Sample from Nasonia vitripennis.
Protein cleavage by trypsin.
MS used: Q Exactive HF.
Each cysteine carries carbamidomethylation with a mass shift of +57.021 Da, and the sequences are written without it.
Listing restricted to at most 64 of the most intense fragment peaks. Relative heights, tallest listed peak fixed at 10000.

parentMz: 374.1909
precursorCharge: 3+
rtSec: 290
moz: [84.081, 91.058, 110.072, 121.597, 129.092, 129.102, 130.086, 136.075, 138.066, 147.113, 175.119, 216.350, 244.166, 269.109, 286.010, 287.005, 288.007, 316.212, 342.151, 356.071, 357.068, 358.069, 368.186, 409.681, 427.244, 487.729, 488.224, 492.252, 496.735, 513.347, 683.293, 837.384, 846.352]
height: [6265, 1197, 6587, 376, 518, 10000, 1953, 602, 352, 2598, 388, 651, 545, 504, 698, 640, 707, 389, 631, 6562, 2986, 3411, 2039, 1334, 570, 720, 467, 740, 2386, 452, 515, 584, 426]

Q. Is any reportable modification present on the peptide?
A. None to report.

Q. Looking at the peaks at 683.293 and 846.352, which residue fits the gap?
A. The gap equals 163.059 and corresponds to tyrosine (Y), which has a residue mass of 163.063.

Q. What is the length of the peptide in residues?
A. Residue count: 8.

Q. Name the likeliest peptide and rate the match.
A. HMREEYKK (confidence 0.99)

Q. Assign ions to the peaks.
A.
mz,ion
147.113,y1
492.252,y7²⁺
269.109,b2
683.293,b5
342.151,b5²⁺
846.352,b6
487.729,b7²⁺
129.102,y1-H2O
130.086,y1-NH3
368.186,precursor-H2O³⁺
84.081,K-NH3 immonium
110.072,H immonium
136.075,Y immonium